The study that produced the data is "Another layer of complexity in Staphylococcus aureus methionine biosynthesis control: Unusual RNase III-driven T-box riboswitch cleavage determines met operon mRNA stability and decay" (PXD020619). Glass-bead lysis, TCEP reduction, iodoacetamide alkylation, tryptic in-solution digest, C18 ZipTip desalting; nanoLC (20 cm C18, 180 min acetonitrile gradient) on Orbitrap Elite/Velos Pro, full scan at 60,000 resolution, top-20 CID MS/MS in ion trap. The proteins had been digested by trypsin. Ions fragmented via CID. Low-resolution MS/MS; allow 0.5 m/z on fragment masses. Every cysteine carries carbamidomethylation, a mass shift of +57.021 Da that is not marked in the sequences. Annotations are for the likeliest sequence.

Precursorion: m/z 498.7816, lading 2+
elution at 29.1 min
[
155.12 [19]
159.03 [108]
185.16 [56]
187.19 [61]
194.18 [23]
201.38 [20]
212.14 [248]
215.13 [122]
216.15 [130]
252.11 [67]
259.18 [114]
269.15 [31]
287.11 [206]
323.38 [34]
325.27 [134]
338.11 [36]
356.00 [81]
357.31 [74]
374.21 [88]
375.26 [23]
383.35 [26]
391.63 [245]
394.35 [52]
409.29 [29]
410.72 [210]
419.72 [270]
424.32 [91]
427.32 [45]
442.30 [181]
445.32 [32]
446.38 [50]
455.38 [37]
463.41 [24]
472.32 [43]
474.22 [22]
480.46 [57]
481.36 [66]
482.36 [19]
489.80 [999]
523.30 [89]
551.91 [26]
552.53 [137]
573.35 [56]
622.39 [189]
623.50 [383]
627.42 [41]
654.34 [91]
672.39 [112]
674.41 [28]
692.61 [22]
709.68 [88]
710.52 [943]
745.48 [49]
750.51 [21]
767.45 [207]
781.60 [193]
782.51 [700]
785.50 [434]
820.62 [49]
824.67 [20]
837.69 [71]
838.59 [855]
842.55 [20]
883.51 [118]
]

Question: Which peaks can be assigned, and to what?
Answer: 155.12 (y1) | 212.14 (y2) | 325.27 (y3) | 424.32 (y4) | 552.53 (y5) | 623.50 (y6) | 710.52 (y7) | 356.00 (y7²⁺) | 781.60 (y8) | 391.63 (y8²⁺) | 838.59 (y9) | 419.72 (y9²⁺) | 455.38 (y10²⁺) | 159.03 (b2) | 216.15 (b3) | 287.11 (b4) | 374.21 (b5) | 445.32 (b6) | 573.35 (b7) | 672.39 (b8) | 785.50 (b9) | 842.55 (b10) | 194.18 (y2-H2O) | 692.61 (y7-H2O) | 820.62 (y9-H2O) | 269.15 (b4-H2O) | 427.32 (b6-H2O) | 654.34 (b8-H2O) | 767.45 (b9-H2O) | 259.18 (a4) | 489.80 (parent-H2O²⁺) | 375.26 (b5 iso1)

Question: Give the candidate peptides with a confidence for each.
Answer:
1. SAGASAQVLGK[Label:13C(6)15N(2)] [high, 99%]

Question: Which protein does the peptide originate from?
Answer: Large ribosomal subunit protein uL2 (rplB, A6QJ89), residues 157 to 167.

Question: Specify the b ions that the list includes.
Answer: b2, b3, b4, b5, b6, b7, b8, b9 and b10.

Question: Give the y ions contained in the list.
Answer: y1, y2, y3, y4, y5, y6, y7, y8, y9 and y10.

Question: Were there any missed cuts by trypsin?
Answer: Zero.